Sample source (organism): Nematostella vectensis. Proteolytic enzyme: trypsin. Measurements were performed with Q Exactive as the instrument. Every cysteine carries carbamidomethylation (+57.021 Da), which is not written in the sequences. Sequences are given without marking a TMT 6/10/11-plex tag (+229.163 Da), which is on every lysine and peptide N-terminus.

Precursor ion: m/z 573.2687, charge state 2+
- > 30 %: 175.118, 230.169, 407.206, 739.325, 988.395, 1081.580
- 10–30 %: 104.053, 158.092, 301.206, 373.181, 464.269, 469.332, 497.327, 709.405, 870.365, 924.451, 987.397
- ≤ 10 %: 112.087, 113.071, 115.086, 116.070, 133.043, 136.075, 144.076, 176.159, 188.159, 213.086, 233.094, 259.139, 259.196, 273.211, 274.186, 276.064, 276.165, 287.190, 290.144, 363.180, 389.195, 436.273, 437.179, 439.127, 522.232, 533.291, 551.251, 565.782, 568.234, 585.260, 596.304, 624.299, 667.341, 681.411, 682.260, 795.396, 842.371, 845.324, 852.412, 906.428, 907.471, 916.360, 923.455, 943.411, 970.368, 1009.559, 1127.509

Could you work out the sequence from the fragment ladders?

Precursor: m/z 573.2687; charge: 2+; neutral mass: 1144.523 Da.

y ladder, read from the C-terminal end, beginning with water plus a proton (19.018):
y1 175.118: +156.100 = R
y2 276.165: +101.047 = T
y3 407.206: +131.041 = M
y4 522.232: +115.026 = D
y5 682.260: +160.028 = C(+57.02)
y6 845.324: +163.064 = Y
How far from the last y ion to MH+? 300.21 = A with the terminal +229.16

b ions, from the N-terminus, starting at a proton (1.007):
b1 301.206: +300.199 = A with the terminal +229.16
b2 464.269: +163.063 = Y
b3 624.299: +160.030 = C(+57.02)
b4 739.325: +115.026 = D
b5 870.365: +131.040 = M
Gap between the last b ion and the whole peptide (MH+, less water): 257.15 = perhaps R + T (order unknown)

We match the spectrum to AYCDMTR, calculated mass 1144.521 Da.

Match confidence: secure
Identified fragments: M immonium (104.053) | R-NH3 immonium (112.087) | C(cam) immonium (133.043) | Y immonium (136.075) | y1-NH3 (158.092) | y1 (175.118) | tag ion (230.169) | int(MT) (233.094) | y2-NH3 (259.139) | a1 (273.211) | int(CD) (276.064) | y2 (276.165) | b1 (301.206) | y3-H2O (389.195) | y3 (407.206) | a2 (436.273) | int(YCD) (439.127) | b2 (464.269) | y4 (522.232) | a3 (596.304) | b3 (624.299) | y5 (682.260) | b4 (739.325) | a5 (842.371) | y6 (845.324) | b5 (870.365)